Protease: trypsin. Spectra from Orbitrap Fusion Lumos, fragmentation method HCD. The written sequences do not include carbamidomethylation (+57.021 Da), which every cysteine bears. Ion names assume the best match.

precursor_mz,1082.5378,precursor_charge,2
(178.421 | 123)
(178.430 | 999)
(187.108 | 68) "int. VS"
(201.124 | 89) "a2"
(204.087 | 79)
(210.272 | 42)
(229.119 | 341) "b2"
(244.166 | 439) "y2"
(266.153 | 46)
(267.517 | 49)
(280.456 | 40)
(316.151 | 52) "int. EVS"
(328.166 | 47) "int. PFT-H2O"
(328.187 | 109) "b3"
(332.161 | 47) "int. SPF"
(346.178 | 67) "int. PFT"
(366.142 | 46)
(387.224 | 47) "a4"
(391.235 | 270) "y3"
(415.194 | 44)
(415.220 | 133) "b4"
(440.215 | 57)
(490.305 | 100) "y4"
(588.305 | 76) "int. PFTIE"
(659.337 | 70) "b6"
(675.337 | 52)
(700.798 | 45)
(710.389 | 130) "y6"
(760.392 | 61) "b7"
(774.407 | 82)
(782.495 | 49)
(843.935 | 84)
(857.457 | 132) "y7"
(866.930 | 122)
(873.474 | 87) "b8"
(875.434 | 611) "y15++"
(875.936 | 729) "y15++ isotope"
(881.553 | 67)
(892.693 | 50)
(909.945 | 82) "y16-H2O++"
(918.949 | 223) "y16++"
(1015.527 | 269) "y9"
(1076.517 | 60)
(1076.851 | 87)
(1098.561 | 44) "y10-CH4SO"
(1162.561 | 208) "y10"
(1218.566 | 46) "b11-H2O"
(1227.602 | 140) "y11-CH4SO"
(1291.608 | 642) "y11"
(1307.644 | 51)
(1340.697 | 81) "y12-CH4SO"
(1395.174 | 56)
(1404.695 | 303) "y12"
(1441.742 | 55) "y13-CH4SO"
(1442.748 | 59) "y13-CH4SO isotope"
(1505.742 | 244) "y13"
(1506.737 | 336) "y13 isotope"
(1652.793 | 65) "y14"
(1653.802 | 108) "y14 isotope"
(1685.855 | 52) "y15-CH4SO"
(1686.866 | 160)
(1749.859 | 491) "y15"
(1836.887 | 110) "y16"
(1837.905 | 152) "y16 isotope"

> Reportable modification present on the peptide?
Yes. To be listed: oxidation on M10.

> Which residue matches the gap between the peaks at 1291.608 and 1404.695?
Delta = 113.087; match: leucine or isoleucine (L/I) (residue mass 113.084).

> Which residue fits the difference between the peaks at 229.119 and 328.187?
The peaks are 99.068 apart, matching valine (V) with residue mass 99.068.

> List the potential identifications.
{"VEVSPFTIEM[+15.9949]SAFGYVFPK": "99%"}

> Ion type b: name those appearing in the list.
b2, b3, b4, b6, b7 and b8.

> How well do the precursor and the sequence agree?
Against the calculated m/z of 1082.5372, the error is +0.6 ppm.

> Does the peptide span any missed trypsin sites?
No site was missed.

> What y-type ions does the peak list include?
y2, y3, y4, y6, y7, y9, y10, y11, y12, y13, y14, y15 and y16.